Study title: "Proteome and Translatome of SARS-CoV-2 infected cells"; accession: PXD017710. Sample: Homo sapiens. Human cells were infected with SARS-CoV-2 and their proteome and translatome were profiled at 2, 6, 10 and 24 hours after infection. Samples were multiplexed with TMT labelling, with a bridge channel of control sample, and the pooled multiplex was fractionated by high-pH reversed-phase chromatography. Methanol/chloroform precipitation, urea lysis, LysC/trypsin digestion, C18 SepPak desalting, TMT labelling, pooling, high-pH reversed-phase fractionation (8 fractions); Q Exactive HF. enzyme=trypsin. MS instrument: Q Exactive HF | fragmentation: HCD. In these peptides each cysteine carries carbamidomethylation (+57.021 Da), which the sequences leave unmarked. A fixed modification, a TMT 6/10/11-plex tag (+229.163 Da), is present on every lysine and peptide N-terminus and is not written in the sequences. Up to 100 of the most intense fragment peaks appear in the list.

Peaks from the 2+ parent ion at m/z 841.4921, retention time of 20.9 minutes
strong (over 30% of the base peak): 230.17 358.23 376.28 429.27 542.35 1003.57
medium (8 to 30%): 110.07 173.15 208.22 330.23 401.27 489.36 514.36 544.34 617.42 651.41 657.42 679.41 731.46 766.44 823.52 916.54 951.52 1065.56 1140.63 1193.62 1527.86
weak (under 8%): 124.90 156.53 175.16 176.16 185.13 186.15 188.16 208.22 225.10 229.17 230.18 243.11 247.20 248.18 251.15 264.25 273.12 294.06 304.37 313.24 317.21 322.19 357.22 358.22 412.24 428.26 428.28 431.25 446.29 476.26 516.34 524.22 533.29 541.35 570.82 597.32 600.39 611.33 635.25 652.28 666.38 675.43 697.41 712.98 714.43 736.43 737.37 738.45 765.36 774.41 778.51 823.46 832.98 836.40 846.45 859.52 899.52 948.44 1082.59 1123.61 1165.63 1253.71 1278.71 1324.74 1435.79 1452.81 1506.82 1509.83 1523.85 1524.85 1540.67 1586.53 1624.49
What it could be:
1) QALHSGQNQLK (very high, 99%)
Monoisotopic mass: 1680.9677 Da
Intensity explained: 73%
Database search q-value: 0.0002
Organism: Homo sapiens
Observed mass: 1680.970 Da
Residues whose order the peaks leave open: none
Peak assignments: {"376.28": "y1", "489.36": "y2", "617.42": "y3", "731.46": "y4", "859.52": "y5", "916.54": "y6", "1003.57": "y7", "1140.63": "y8", "570.82": "y8++", "1253.71": "y9", "1324.74": "y10", "358.23": "b1", "429.27": "b2", "542.35": "b3", "679.41": "b4", "766.44": "b5", "823.46": "b6", "412.24": "b6++", "951.52": "b7", "476.26": "b7++", "1065.56": "b8", "533.29": "b8++", "1193.62": "b9", "597.32": "b9++", "600.39": "y3-NH3", "714.43": "y4-NH3", "899.52": "y6-NH3", "1123.61": "y8-NH3", "330.23": "a1", "401.27": "a2", "514.36": "a3", "651.41": "a4", "738.45": "a5", "1165.63": "a9", "832.98": "precursor-NH3++", "185.13": "AL internal", "225.10": "HS internal", "243.11": "QN internal", "251.15": "LH internal", "273.12": "SGQ internal", "322.19": "ALH internal", "110.07": "imm. H", "230.17": "whole tag"}